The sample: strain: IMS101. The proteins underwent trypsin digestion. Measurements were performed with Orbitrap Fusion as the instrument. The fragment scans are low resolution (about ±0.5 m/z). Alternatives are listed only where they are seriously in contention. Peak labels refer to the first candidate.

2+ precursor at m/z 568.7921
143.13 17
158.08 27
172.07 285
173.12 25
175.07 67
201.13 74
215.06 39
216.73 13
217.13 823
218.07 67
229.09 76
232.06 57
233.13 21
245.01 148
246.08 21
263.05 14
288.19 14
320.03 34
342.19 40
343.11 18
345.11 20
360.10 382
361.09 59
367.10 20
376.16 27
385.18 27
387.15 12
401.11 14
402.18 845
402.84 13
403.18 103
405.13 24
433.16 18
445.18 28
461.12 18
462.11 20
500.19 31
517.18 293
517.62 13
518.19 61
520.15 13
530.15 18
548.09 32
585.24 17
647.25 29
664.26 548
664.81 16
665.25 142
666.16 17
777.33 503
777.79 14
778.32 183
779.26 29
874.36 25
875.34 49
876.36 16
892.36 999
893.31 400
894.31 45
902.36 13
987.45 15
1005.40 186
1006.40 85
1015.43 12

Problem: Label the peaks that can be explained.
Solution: y1 +R = 175.07, y2 +G = 232.06, y3 +I = 345.11, y4 +G = 402.18, y5 +D = 517.18, y6 +F = 664.26, y7 +L = 777.33, y8 +D = 892.36, y9 +L = 1005.40, b2 +ML = 245.01, b3 +D = 360.10, y1-NH3 = 158.08, y2-NH3 = 215.06, y4-NH3 = 385.18, y5-NH3 = 500.19, y6-NH3 = 647.25, y8-H2O = 874.36, y8-NH3 = 875.34, b3-H2O = 342.19, a2 = 217.13, a4 = 445.18, b3 iso1 = 361.09, y8-NH3 iso1 = 876.36, y8 iso1 = 893.31, y9 iso1 = 1006.40

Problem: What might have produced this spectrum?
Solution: MLDLFDGIGR (99%)

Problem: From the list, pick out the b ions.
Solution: b2 and b3.